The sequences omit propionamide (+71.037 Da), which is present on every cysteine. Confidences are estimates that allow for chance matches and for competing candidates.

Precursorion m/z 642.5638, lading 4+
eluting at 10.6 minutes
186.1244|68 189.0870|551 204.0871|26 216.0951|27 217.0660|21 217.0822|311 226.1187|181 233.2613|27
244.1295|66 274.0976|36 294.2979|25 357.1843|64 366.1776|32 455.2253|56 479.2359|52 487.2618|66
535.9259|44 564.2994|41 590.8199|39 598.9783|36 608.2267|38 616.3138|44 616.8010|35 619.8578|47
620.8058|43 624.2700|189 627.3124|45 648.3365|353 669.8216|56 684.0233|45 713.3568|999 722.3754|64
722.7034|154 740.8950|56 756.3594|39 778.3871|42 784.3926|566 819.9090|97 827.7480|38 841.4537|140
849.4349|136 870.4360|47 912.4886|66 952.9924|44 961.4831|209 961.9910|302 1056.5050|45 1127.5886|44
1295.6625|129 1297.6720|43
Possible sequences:
#1 SEGEDKPQSEGKPASQAKPESQPR, confident, 99%
Formula: C105H171N33O42
Calculated mass: 2566.2259 Da
Mass error: +0.1 ppm
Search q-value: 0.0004
Protein match: Transcription elongation factor A protein-like 5 (TCEAL5, Q5H9L2)
Protein's organism: Homo sapiens
Observed mass: 2566.226 Da
Ions assigned: y4 = 487.26, y5 = 616.31, y6 = 713.36, y6^2 = 357.18, y7 = 841.45, y8 = 912.49, y10 = 1127.59, y10^2 = 564.30, y12 = 1295.66, y12^2 = 648.34, y14^2 = 740.90, y18^2 = 961.48, y19^3 = 684.02, y20^3 = 722.38, y22^3 = 784.39, y23^4 = 620.81, b2 = 217.08, y18-NH3^2 = 952.99, a2 = 189.09, internal GK = 186.12, internal PQ = 226.12, internal DK = 244.13, internal PASQA = 455.23, internal PQSEGK = 627.31, y20^3 isotope = 722.70, y18^2 isotope = 961.99

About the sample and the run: The material is from Homo sapiens. The sample: material: brain tissue, Brodmann area 39; extract: sarkosyl-insoluble fraction; clinical group: corticobasal degeneration. Enzymatic digestion was performed using trypsin. Data were collected with HCD fragmentation on Q Exactive HF.